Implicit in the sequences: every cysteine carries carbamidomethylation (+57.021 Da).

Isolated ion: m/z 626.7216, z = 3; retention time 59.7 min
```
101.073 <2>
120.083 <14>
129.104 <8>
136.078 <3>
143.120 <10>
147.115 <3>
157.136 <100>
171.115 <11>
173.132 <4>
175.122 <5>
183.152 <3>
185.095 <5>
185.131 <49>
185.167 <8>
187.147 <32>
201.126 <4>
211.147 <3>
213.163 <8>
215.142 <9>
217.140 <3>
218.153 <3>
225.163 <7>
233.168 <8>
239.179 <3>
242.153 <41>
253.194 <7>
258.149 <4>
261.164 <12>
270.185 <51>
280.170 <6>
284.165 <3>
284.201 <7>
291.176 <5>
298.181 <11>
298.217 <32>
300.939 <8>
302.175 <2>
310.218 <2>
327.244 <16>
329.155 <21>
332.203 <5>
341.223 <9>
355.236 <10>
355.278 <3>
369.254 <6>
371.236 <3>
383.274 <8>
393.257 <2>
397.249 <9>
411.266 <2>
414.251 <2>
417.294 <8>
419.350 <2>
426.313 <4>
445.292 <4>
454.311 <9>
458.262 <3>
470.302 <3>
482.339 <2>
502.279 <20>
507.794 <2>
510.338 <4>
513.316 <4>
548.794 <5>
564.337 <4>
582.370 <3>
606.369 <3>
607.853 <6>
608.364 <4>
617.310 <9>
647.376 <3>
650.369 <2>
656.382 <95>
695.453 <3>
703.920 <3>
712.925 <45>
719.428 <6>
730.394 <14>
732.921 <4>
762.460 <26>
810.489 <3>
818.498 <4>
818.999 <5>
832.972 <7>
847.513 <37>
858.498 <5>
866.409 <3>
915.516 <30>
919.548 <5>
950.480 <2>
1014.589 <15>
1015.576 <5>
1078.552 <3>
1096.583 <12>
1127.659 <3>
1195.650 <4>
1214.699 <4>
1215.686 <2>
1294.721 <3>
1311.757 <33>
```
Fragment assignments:
y1 +R 175.122
y5 502.279
y6 +D 617.310
y7 +L 730.394
y8 +K 858.498
y9 +G 915.516
y9(2+) 458.262
y10 +V 1014.589
y10(2+) 507.794
y11 +L 1127.659
y11(2+) 564.337
y12 +S 1214.699
y12(2+) 607.853
y13 +P 1311.757
y13(2+) 656.382
y14(2+) +L 712.925
y15(2+) +V 762.460
y16(2+) +L 818.999
y17(2+) +G 847.513
b2 +AI 185.131
b3 +G 242.153
b4 +L 355.236
b5 +V 454.311
y13-17 1294.721
y13-18(2+) 647.376
y14-18(2+) 703.920
y16-17(2+) 810.489
a2 157.136
a4 327.244
a5 426.313
int. IG-28 143.120
int. IG 171.115
int. SL-28 173.132
int. LP-28 183.152
int. PS 185.095
int. LV-28 185.167
int. SL 201.126
int. LP 211.147
int. LV 213.163
int. GLV 270.185
int. LPS-18 280.170
int. IGL 284.201
int. LPS 298.181
int. VLP 310.218
int. IGLV 383.274
int. VLPS 397.249
int. LPSL 411.266
int. PSLVGK 582.370
imm Q 101.073
Best candidate: AIGLVLPSLVGKLDGAAQR (99%)
Molecular formula: C84H148N24O24
Calculated mass: 1877.1098 Da
Measured neutral mass: 1877.143 Da
Residues whose order the peaks leave open: A1-I2, G15-Q18

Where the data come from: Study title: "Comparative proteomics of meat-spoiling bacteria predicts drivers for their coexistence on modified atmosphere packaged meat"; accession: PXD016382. The sample was digested using trypsin. Precursors were fragmented using HCD; instrument: Q Exactive HF-X.